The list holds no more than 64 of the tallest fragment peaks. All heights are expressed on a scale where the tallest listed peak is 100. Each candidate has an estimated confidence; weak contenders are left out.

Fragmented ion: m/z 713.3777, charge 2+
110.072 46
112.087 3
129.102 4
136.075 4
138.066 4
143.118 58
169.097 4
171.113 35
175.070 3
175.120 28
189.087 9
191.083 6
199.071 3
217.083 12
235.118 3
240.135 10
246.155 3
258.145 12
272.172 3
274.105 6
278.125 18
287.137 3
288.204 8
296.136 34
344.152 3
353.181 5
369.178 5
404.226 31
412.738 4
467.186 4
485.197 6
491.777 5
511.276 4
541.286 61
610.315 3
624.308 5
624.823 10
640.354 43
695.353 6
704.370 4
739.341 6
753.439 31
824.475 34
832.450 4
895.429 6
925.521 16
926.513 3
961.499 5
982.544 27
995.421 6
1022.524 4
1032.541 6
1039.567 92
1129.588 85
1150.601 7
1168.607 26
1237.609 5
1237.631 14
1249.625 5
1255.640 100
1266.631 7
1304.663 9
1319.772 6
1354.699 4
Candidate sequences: {"AVSEGGTALVHGTAR": 0.99}
Mods: none
Calculated mass: 1424.7372 Da
Error: +2.6 ppm
Matched intensity: 77%
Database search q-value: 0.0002
Source protein: Aldehyde dehydrogenase YfmT (yfmT, A0ABY3Z0V0)
Position in protein: 345-359
Protein's organism: Streptomyces rimosus
Observed mass: 1424.741 Da
Fragment ions:
y1 175.12
y2 246.16
y4 404.23
y5 541.29
y6 640.35
y7 753.44
y8 824.48
y8++ 412.74
y9 925.52
y10 982.54
y10++ 491.78
y11 1039.57
y12 1168.61
y13 1255.64
y14 1354.70
b2 171.11
b3 258.15
b11 1022.52
y11-H2O++ 511.28
y12-H2O 1150.60
y13-H2O 1237.63
b3-H2O 240.14
b4-H2O 369.18
a2 143.12
precursor-H2O++ 704.37
internal SE-CO 189.09
internal SE-H2O 199.07
internal SE 217.08
internal SEG 274.11
internal HGT-H2O 278.13
internal GGTA 287.14
internal HGT 296.14
immonium H 110.07
immonium R-NH3 112.09

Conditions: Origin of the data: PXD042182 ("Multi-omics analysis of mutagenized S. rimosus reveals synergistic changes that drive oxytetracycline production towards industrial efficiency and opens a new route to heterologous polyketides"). The sample is from Streptomyces rimosus subsp. rimosus. Experimental condition: material: cells. enzyme=trypsin. Instrument for these spectra: Q Exactive HF. Note that fragments of known charge are reported as if singly charged.